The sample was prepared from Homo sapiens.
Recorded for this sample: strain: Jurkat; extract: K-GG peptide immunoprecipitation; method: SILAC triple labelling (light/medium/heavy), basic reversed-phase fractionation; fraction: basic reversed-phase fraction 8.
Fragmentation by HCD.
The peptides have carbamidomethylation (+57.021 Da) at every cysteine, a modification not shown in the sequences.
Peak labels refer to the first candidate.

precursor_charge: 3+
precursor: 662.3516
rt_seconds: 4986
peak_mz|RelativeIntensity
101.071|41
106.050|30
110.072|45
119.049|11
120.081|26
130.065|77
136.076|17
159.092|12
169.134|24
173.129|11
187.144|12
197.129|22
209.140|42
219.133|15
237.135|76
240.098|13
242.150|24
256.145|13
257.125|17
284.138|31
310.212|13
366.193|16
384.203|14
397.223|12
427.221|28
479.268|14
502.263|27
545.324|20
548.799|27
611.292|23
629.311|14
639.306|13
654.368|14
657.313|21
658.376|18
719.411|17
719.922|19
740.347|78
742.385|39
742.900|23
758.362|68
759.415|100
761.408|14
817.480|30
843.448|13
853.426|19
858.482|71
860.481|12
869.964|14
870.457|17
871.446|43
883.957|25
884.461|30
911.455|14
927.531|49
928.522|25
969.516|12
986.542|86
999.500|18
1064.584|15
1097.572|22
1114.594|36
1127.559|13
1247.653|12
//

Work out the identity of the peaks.
106.050  y1+ +S
219.133  y2+ +L
502.263  y4+ +PW
759.415  y6+ +TR
858.482  y7+ +V
986.542  y8+ +Q
1114.594  y9+ +Q
237.135  b2+ +HV
384.203  b3+ +F
657.313  b5+ +SW
758.362  b6+ +T
871.446  b7+ +L
999.500  b8+ +Q
1127.559  b9+ +Q
742.385  b12++ +VTR
883.957  b14++ +PW
969.516  y8-NH3+
1097.572  y9-NH3+
548.799  y9-H2O++
366.193  b3-H2O+
639.306  b5-H2O+
740.347  b6-H2O+
853.426  b7-H2O+
427.221  b7-H2O++
209.140  a2+
843.448  a7+
242.150  internal-LQ
256.145  internal-PW-CO
257.125  internal-QQ
284.138  internal-PW
397.223  internal-PWL
101.071  imm Q
110.072  imm H
120.081  imm F
159.092  imm W
884.461  b14++ isotope

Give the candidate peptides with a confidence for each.
1) HVFSWTLQQVTRPWLS, high